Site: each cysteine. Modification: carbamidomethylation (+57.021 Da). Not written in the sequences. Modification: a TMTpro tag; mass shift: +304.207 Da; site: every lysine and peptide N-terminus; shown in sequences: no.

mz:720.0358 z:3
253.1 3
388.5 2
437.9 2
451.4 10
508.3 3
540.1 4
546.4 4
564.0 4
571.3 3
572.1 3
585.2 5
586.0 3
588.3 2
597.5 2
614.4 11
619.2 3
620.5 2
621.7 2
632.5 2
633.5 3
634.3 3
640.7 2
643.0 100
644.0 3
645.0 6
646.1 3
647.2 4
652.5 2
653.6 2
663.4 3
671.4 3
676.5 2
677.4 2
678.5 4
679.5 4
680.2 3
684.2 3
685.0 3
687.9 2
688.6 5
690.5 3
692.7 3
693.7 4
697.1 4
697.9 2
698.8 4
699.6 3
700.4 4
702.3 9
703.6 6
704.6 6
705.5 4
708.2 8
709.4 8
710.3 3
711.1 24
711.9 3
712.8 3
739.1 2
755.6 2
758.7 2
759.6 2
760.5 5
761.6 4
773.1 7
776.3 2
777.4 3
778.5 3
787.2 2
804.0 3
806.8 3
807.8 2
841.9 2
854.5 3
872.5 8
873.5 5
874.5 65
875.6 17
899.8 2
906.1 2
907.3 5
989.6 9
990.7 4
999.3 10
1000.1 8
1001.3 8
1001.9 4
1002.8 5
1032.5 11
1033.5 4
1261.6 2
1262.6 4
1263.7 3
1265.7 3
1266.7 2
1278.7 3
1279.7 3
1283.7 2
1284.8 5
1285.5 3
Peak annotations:
m/z 451.4: y1
m/z 546.4: b2
m/z 614.4: y2
m/z 643.0: b7^2
m/z 709.4: b3
m/z 710.3: b3 iso1
m/z 777.4: y3
m/z 872.5: b4
m/z 873.5: b4 iso1
m/z 874.5: y4
m/z 875.6: y4 iso1
m/z 989.6: y5
m/z 990.7: y5 iso1
m/z 1032.5: b5
m/z 1033.5: b5 iso1
Leading candidate: IQYYCHDPYYK [99%]
Mods: only the fixed ones
Molecular formula: C89[13C]14H146N18[15N]4O26S
Precursor mass error: +0.2 ppm
Explained intensity: 45%
Backbone bonds with an ion: 9 of 10
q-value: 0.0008
Order not fixed by the main ion series: I1-Q2

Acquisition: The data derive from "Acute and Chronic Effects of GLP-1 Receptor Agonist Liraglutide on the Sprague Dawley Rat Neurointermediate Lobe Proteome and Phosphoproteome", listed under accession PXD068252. Taxonomy: Rattus norvegicus. Recorded for this sample: material: neurointermediate lobe of pituitary; strain: Sprague Dawley; fraction: 10. Digestion was done with trypsin. Precursors were fragmented using CID; instrument: Orbitrap Fusion Lumos. Fragments were measured at unit resolution, so match them within 0.5 m/z.